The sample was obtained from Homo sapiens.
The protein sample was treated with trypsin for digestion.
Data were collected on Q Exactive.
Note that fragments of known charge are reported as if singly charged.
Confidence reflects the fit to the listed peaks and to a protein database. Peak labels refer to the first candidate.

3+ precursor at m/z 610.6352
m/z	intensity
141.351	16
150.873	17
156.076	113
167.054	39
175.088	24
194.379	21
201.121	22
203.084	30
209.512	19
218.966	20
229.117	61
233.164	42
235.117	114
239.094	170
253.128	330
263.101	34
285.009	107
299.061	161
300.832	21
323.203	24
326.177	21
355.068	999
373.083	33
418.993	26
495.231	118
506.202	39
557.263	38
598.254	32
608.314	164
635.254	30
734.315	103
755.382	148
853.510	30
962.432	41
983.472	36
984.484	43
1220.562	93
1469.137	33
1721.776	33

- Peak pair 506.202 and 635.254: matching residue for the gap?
  For a gap of 129.052, the match is glutamate (E), with residue mass 129.043.

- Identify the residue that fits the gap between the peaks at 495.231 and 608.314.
  The distance between the peaks is 113.083, which fits the residue mass of leucine or isoleucine (L/I), 113.084.

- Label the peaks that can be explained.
  156.076 = y1 +H, 253.128 = y2 +P, 495.231 = y4 +NQ, 608.314 = y5 +L, 755.382 = y6 +F, 203.084 = b2 +MA, 506.202 = b5 +SCL, 635.254 = b6 +E, 734.315 = b7 +V, 962.432 = b9 +LD, 235.117 = y2-H2O, 175.088 = a2

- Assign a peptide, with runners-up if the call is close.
  MASCLEVLDLFLNQPH (0.99)

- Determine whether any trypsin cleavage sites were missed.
  Zero.

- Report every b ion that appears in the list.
  b2, b5, b6, b7 and b9.

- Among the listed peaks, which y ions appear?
  y1, y2, y4, y5 and y6.

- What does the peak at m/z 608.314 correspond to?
  Ion: y5. m/z: 608.314. Corresponds to the last 5 residues (LNQPH), charge 1+.